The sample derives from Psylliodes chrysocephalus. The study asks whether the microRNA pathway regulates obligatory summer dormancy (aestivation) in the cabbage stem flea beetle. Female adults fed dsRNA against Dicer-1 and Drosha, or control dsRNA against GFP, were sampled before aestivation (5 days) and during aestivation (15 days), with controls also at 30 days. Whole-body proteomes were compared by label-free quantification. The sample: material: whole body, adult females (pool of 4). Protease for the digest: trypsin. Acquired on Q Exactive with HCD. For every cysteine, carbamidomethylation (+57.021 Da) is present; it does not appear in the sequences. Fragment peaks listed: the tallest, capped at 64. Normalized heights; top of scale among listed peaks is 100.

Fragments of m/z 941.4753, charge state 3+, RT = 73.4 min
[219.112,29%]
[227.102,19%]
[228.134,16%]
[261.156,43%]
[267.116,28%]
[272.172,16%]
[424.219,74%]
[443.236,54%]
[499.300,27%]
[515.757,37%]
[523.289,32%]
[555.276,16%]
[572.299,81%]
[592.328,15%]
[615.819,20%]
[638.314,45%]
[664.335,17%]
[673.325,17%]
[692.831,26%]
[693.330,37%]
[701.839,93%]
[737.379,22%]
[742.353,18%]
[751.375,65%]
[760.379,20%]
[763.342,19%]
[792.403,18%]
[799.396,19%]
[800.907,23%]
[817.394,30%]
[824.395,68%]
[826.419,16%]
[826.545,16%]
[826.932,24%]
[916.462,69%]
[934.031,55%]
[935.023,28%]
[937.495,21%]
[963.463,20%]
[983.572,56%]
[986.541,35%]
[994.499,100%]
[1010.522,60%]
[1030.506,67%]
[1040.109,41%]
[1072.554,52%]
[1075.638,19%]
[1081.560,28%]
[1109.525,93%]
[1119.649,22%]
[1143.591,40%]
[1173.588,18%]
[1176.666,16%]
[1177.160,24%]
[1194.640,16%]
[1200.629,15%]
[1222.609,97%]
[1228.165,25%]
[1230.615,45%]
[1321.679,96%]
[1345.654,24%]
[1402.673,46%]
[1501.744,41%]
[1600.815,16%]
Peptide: RGQTPYGGVNLSDGVVLDGLWDVYNK
Conf.: 99%
Alternative assignments: none in contention
Monoisotopic mass: 2821.4035 Da
Bond coverage: 18 of 25
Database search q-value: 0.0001
Source protein: acetyl-CoA C-acetyltransferase (PSYICH_LOCUS9328, A0A9P0CYT3)
Organism: Psylliodes chrysocephalus
Measured neutral mass: 2821.404 Da
Stretches of unproven order: R1-T4, P5-G7, G19-L20, N25-K26
Ions assigned: internal NL at 228.134, y2 at 261.156, y3 at 424.219, b4 at 443.236, b10²⁺ at 515.757, y4 at 523.289, b11²⁺ at 572.299, b12²⁺ at 615.819, y5 at 638.314, b13²⁺ at 673.325, b14-H2O²⁺ at 692.831, b14-NH3²⁺ at 693.330, b14²⁺ at 701.839, b15²⁺ at 751.375, b7 at 760.379, b16²⁺ at 800.907, b8 at 817.394, y6 at 824.395, b9 at 916.462, y8 at 994.499, b10 at 1030.506, y9 at 1109.525, b11 at 1143.591, y10 at 1222.609, b12 at 1230.615, y11 at 1321.679, b13 at 1345.654, b14 at 1402.673, b15 at 1501.744, b16 at 1600.815